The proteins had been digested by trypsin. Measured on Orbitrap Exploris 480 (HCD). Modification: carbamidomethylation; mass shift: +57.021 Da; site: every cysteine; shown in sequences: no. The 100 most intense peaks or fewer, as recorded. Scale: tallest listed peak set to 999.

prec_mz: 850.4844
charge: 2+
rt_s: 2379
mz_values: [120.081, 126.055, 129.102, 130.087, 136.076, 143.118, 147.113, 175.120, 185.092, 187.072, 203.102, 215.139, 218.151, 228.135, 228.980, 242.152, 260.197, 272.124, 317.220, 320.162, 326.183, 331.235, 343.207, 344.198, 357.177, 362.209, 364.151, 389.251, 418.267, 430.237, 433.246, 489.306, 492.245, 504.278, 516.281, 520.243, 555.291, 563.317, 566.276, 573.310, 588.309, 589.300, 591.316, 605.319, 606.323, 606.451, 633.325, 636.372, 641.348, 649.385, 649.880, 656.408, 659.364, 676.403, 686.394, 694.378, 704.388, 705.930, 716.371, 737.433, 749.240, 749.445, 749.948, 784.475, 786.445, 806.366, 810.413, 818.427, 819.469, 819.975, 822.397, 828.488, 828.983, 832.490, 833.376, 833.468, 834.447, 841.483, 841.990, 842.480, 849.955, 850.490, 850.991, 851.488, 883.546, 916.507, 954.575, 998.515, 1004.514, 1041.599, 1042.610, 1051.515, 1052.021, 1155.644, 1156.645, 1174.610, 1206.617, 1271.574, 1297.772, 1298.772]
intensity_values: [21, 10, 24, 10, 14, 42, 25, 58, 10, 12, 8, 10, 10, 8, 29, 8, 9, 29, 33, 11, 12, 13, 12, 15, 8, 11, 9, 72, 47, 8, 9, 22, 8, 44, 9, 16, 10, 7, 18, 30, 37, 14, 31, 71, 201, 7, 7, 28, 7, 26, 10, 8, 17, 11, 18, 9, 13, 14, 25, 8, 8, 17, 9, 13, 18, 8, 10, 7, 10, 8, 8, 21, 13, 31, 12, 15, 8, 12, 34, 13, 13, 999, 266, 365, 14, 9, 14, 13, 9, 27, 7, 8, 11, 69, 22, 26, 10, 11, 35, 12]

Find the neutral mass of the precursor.
First m/z − 1.00728, then × 2: 1698.954 Da.

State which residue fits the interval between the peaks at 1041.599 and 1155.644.
Here the gap is 114.045, a match for asparagine (N) with its residue mass of 114.043.

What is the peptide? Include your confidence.
TTSIK(me)NSAVQLLSPAR, probability 90%

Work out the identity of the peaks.
y1: 175.120
b2-H2O: 185.092
b2: 203.102
b3-H2O: 272.124
y3-NH3: 326.183
y3: 343.207
y4: 430.237
y12 2+: 649.385
y6: 656.408
b6: 659.364
y13 2+: 705.930
y14 2+: 749.445
y14 2+ M+1: 749.948
y7: 784.475
precursor-H2O 2+: 841.483
precursor-NH3 2+: 841.990
precursor 2+: 850.490
precursor 2+ M+1: 850.991
precursor 2+ M+2: 851.488
y8: 883.546
b9: 916.507
y9: 954.575
y10: 1041.599
y10 M+1: 1042.610
y11: 1155.644
y11 M+1: 1156.645
y12: 1297.772
y12 M+1: 1298.772

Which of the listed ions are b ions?
b2, b6 and b9.

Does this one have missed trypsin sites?
There are none.